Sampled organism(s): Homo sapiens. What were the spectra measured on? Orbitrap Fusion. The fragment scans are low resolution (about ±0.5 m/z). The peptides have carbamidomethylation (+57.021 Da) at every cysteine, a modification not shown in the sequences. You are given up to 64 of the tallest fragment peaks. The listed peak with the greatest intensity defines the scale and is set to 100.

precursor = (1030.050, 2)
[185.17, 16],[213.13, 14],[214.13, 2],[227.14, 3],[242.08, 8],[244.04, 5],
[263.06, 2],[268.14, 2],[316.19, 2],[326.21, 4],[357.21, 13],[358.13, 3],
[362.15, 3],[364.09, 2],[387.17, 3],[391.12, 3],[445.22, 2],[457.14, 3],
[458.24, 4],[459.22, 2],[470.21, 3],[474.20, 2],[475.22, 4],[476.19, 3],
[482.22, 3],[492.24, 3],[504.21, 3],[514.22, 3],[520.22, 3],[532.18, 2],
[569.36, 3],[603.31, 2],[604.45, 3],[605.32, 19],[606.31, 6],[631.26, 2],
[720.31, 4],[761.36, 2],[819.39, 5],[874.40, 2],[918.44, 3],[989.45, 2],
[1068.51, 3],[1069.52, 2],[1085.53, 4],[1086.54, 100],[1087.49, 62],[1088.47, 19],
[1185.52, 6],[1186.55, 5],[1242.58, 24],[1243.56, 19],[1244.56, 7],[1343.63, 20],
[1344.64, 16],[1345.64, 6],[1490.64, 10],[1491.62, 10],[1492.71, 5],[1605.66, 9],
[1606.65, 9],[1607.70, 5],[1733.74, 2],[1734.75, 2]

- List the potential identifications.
  1) VILQDFTGVPAVVDFAAMR(+10.01) | high, 99%

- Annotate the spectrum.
  185.17 y(1)+ or a(2)+
213.13 b(2)+
316.19 y(2)+
326.21 b(3)+
387.17 y(3)+
458.24 y(4)+
569.36 b(5)+
605.32 y(5)+
606.31 y(5)+ isotope
720.31 y(6)+
819.39 y(7)+
874.40 b(8)+
918.44 y(8)+
989.45 y(9)+
1068.51 y(10)-H2O+
1086.54 y(10)+
1087.49 y(10)+ isotope
1185.52 y(11)+
1186.55 y(11)+ isotope
1242.58 y(12)+
1243.56 y(12)+ isotope
1343.63 y(13)+
1344.64 y(13)+ isotope
1490.64 y(14)+
1491.62 y(14)+ isotope
1605.66 y(15)+
1606.65 y(15)+ isotope
1733.74 y(16)+
1734.75 y(16)+ isotope

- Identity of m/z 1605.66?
  m/z: 1605.66 | Ion: y(15)+ | Description: the last 15 residues (DFTGVPAVVDFAAMR), charge 1+

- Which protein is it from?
  Cytoplasmic aconitate hydratase (ACO1, P21399), residues 83 to 101.

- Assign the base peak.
  The annotation at m/z 1086.54 is y(10)+, which stands for the last 10 residues (PAVVDFAAMR), charge 1+.

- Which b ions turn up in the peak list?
  b2, b3, b5 and b8.